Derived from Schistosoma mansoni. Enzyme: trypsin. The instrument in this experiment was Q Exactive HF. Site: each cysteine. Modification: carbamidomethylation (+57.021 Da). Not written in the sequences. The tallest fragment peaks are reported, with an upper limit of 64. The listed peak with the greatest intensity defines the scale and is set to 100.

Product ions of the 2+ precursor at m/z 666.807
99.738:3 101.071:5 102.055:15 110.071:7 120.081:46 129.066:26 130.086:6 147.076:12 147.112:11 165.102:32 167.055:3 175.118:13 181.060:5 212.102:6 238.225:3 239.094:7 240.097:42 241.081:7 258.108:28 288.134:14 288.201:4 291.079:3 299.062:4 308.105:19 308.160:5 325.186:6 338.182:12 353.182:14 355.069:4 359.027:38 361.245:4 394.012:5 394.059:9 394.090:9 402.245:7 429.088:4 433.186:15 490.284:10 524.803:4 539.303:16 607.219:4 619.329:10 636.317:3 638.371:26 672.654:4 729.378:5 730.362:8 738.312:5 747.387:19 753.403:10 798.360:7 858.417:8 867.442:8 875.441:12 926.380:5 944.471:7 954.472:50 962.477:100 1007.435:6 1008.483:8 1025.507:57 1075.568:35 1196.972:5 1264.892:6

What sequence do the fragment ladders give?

The precursor sits at m/z 666.807 with charge 2+, so the neutral mass is 1331.599 Da.

y-ion ladder, read starting at the C-terminus, from H2O plus a proton (19.018):
y1 175.118: +156.100 = R
y2 288.201: +113.083 = L/I
y3 402.245: +114.044 = N
y4 539.303: +137.058 = H
y5 638.371: +99.068 = V
y6 753.403: +115.032 = D
y7 867.442: +114.039 = N
y8 954.472: +87.030 = S
y9 1025.507: +71.035 = A
MH+ exceeds the last y ion by 307.10, corresponding to a gap consistent with C(+57.02) + F

The steps fix [307.10 Da]ASNDVHNLR, where a mass stands for residues that they leave open. Mass does not tell L from I, so L stands for either.

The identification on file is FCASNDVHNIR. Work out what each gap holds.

FC(cam) weighs 307.099, for the gap of 307.10.
Total: 1331.604 Da calculated, 1331.599 Da from the precursor.

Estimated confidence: confident, 99%
Peak annotations: y1 = 175.12, y2 = 288.20, y3 = 402.25, y4 = 539.30, y5 = 638.37, y6 = 753.40, y7 = 867.44, y8 = 954.47, y9 = 1025.51, b2 = 308.11, y9-NH3 = 1008.48, imm(H) = 110.07, imm(F) = 120.08
Further peaks fit a co-eluting peptide: EQISQQEETIK, charge 2, m/z 666.83; its peaks: y1 = 147.11, b2 = 258.11, y3 = 361.25, y4 = 490.28, y5 = 619.33, y6 = 747.39, y7 = 875.44, y8 = 962.48